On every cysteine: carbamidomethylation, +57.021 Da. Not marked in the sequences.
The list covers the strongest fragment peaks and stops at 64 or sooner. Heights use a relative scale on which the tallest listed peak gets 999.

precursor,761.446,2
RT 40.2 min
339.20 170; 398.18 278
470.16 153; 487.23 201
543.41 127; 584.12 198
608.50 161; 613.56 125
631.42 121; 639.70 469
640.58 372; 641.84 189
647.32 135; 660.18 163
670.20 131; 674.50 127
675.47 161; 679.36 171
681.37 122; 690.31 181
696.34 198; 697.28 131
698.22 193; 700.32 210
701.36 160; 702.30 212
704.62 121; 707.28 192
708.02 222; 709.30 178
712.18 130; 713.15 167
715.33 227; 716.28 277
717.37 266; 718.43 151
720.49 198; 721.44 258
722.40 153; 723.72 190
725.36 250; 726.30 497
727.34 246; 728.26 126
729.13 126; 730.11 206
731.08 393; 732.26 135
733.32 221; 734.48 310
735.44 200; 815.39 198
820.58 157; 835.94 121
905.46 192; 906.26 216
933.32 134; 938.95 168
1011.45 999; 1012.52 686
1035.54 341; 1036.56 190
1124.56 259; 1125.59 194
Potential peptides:
* IQRLPVLTNPQSR (high, 99%)
Mods: none | Chemical formula: C66H116N22O19 | Calculated mass: 1520.8787 Da | Intensity explained: 27% | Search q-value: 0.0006 | Source protein: Importin N-terminal domain-containing protein (TCDM_07317, V5BAA2) | Residues: 528-540 | Protein's organism: Trypanosoma cruzi | Order not fixed by the main ion series: I1-R3, P5-V6, T8-N9, P10-R13
Ion assignments: 398.18 [b3], 470.16 [y4-NH3], 487.23 [y4], 702.30 [y6], 815.39 [y7], 820.58 [b7], 1011.45 [y9], 1012.52 [y9 isotope], 1035.54 [b9], 1036.56 [b9 isotope], 1124.56 [y10], 1125.59 [y10 isotope]

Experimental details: The sample is from Trypanosoma cruzi Dm28c. Proteolysis was carried out with trypsin. The measurements were made on LTQ Orbitrap XL ETD. Fragment m/z values are accurate only to about 0.5.